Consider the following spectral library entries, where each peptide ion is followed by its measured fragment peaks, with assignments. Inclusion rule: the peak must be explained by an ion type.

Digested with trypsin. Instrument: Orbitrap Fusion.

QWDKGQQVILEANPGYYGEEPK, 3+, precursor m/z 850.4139
  199.180 <0.063> (int IL-CO)
  227.174 <0.047> (int IL)
  243.133 <0.106> (int LE)
  244.165 <0.141> (y_2)
  314.171 <0.050> (int LEA)
  355.198 <0.055> (y_3-H2O)
  427.693 <0.073> (b_7-NH3++)
  436.206 <0.083> (b_7++)
  476.736 <0.063> (b_8-H2O++)
  477.231 <0.133> (b_8-NH3++)
  485.740 <0.235> (b_8++)
  520.240 <0.262> (y_9++)
  533.277 <0.075> (b_9-H2O++)
  533.773 <0.134> (b_9-NH3++)
  542.283 <0.165> (b_9++)
  559.272 <0.116> (y_5)
  598.823 <0.070> (b_10++)
  654.339 <0.047> (b_11-H2O++)
  654.841 <0.054> (b_11-H2O++ isotope)
  663.349 <0.060> (b_11++)
  698.860 <0.049> (b_12++)
  722.334 <0.155> (y_6)
  824.409 <0.048> (b_15-NH3++)
  854.385 <0.088> (b_7-NH3)
  871.402 <0.061> (b_7)
  885.398 <0.087> (y_7)
  942.422 <0.137> (y_8)
  952.467 <0.044> (b_8-H2O)
  953.444 <0.142> (b_8-NH3)
  970.470 <0.129> (b_8)
  1039.471 <1.000> (y_9)
  1065.546 <0.055> (b_9-H2O)
  1066.529 <0.125> (b_9-NH3)
  1083.557 <0.111> (b_9)
  1153.514 <0.297> (y_10)
  1179.614 <0.051> (b_10-NH3)
  1224.553 <0.189> (y_11)
  1353.596 <0.119> (y_12)
  1466.678 <0.099> (y_13)
Match confidence: 0.99

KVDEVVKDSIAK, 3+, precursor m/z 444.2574
  129.102 <0.906> (y_1-H2O)
  130.086 <0.292> (y_1-NH3)
  147.112 <0.402> (y_1)
  187.107 <0.073> (int VD-CO)
  200.139 <0.076> (y_2-H2O)
  201.123 <0.099> (y_2-NH3)
  215.102 <0.071> (int VD)
  218.149 <0.216> (y_2)
  245.076 <0.094> (int DE)
  298.139 <0.055> (int DSI-H2O)
  316.150 <0.060> (int DSI)
  322.684 <0.072> (y_6-NH3++)
  331.197 <0.087> (y_6++)
  343.201 <0.071> (b_3)
  344.144 <0.223> (int VDE)
  380.732 <0.065> (y_7++)
  418.266 <0.145> (y_4)
  430.265 <0.123> (y_8++)
  438.581 <1.000> (prec-NH3+++)
  455.213 <0.201> (b_4-NH3)
  472.240 <0.091> (b_4)
  485.783 <0.069> (y_9-H2O++)
  494.787 <0.141> (y_9++)
  515.282 <0.090> (y_5-H2O)
  533.292 <0.431> (y_5)
  543.311 <0.231> (a_5)
  552.301 <0.397> (y_10++)
  554.281 <0.209> (b_5-NH3)
  571.302 <0.268> (b_5)
  601.835 <0.716> (y_11++)
  642.378 <0.061> (a_6)
  653.350 <0.097> (b_6-NH3)
  661.387 <0.464> (y_6)
  670.375 <0.156> (b_6)
  760.455 <0.249> (y_7)
  859.522 <0.064> (y_8)
Match confidence: 0.99

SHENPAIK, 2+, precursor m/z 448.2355
  110.071 <0.119> (imm(H))
  129.102 <0.427> (y_1-H2O)
  130.086 <0.320> (y_1-NH3)
  147.112 <0.601> (y_1)
  197.103 <0.213> (a_2)
  207.087 <0.064> (b_2-H2O)
  225.098 <1.000> (b_2)
  244.092 <0.043> (int EN)
  260.197 <0.246> (y_2)
  282.181 <0.044> (int PAI)
  283.122 <0.090> (b_5++)
  318.640 <0.118> (b_6++)
  354.139 <0.145> (b_3)
  404.719 <0.635> (y_7++)
  412.181 <0.106> (int ENPA)
  428.286 <0.240> (y_4)
  439.228 <0.133> (prec-H2O++)
  468.183 <0.625> (b_4)
  542.329 <0.174> (y_5)
  565.236 <0.071> (b_5)
  608.278 <0.057> (a_6)
  618.262 <0.069> (b_6-H2O)
  619.250 <0.048> (b_6-NH3)
  636.273 <0.448> (b_6)
  653.361 <0.090> (y_6-H2O)
  671.371 <0.709> (y_6)
  721.360 <0.050> (a_7)
  731.345 <0.046> (b_7-H2O)
  749.357 <0.112> (b_7)
Match confidence: 0.99

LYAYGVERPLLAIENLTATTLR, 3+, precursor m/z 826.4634
  175.118 <0.058> (y_1)
  249.159 <0.608> (a_2)
  277.154 <0.486> (b_2)
  348.191 <0.284> (b_3)
  357.175 <0.054> (int IEN)
  490.294 <0.101> (y_4)
  511.253 <0.045> (b_4)
  561.334 <0.251> (y_5)
  581.810 <0.051> (b_10++)
  638.364 <0.042> (b_11++)
  662.382 <0.721> (y_6)
  673.873 <0.104> (b_12++)
  730.410 <0.060> (b_13++)
  775.464 <0.163> (y_7)
  841.506 <0.053> (y_15++)
  889.508 <0.356> (y_8)
  906.023 <0.123> (y_16++)
  908.498 <0.078> (b_16++)
  952.490 <0.101> (b_8)
  955.560 <0.104> (y_17++)
  975.553 <0.113> (y_18-NH3++)
  984.066 <0.509> (y_18++)
  1001.534 <0.092> (y_9-NH3)
  1018.548 <0.355> (y_9)
  1057.088 <0.101> (y_19-NH3++)
  1065.594 <0.567> (y_19++)
  1092.105 <0.045> (y_20-H2O++)
  1092.603 <0.165> (y_20-NH3++)
  1101.115 <1.000> (y_20++)
  1131.627 <0.071> (y_10)
  1132.635 <0.076> (y_10 isotope)
  1162.639 <0.056> (b_10)
  1174.130 <0.044> (y_21-NH3++)
  1182.647 <0.150> (y_21++)
  1202.677 <0.062> (y_11)
  1275.712 <0.081> (b_11)
  1346.741 <0.177> (b_12)
  1459.821 <0.070> (b_13)
Match confidence: 0.99